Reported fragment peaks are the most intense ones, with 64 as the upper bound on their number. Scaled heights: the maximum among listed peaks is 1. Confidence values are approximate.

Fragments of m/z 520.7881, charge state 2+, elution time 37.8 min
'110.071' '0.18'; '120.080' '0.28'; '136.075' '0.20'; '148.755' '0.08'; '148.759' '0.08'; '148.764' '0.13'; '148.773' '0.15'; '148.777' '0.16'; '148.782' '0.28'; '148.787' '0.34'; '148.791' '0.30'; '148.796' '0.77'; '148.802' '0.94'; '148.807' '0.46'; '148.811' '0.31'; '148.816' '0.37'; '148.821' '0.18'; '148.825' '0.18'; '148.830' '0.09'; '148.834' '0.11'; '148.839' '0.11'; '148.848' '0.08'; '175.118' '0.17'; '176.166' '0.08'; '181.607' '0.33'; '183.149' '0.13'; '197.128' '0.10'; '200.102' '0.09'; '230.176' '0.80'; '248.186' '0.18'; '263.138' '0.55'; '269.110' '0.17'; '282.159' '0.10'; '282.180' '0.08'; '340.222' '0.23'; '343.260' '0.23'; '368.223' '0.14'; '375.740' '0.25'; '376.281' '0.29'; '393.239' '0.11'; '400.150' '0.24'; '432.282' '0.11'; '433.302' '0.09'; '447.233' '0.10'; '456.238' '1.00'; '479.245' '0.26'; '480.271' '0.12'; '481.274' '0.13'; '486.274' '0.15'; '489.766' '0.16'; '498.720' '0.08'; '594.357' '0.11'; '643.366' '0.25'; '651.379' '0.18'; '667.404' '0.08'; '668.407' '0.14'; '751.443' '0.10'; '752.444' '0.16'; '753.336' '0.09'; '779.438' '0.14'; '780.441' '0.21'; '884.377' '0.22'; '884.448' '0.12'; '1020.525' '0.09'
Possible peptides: no peptide assigned

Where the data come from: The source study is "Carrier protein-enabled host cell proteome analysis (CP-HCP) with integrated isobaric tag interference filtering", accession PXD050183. The sample was taken from Escherichia coli. The sample: strain: DH5-alpha; material: cell lysate digest; medium: LB broth. Digestion: trypsin. MS2 spectra: HCD, acquired on Orbitrap Fusion.